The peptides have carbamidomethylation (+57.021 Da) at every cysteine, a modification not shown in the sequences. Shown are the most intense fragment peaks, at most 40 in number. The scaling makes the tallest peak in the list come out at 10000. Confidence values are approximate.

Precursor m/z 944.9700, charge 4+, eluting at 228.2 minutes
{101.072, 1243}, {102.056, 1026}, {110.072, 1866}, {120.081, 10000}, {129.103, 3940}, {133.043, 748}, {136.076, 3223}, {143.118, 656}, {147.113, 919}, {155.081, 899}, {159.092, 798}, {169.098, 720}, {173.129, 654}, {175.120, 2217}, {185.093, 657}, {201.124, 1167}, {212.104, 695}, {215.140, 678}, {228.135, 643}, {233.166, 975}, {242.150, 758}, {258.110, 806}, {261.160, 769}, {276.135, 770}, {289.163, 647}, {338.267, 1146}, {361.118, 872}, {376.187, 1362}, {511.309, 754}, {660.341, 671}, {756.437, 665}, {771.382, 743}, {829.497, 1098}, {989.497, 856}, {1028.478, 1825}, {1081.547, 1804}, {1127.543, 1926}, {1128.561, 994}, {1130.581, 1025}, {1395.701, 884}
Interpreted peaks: 175.12 [y1], 289.16 [y3], 829.50 [y8], 1130.58 [y10], 1395.70 [y13], 989.50 [y18^2+], 1081.55 [y20^2+], 771.38 [b8], 1028.48 [b11], 1127.54 [b12], 185.09 [internal PS], 228.14 [internal AVG], 233.17 [internal FL-28], 258.11 [internal ADA], 261.16 [internal FL], 376.19 [internal FLD], 102.06 [Imm-E], 110.07 [Imm-H], 120.08 [Imm-F], 159.09 [Imm-W]
Top hit: SGFGVSHVADAVFLDIPSPWEAVGHAWDALKVEGGR, 90%
Calculated mass: 3775.8747 Da; Mass error: -6.3 ppm; Measured neutral mass: 3775.851 Da; Order not shown by the fragments: S1-V8, A9-A11, F13-I16, P17-S18, P19-V23, G24-A26, W27-D28, A29-E33

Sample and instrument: In terms of species, the sample is from Homo sapiens. enzyme=trypsin. Acquired with HCD fragmentation.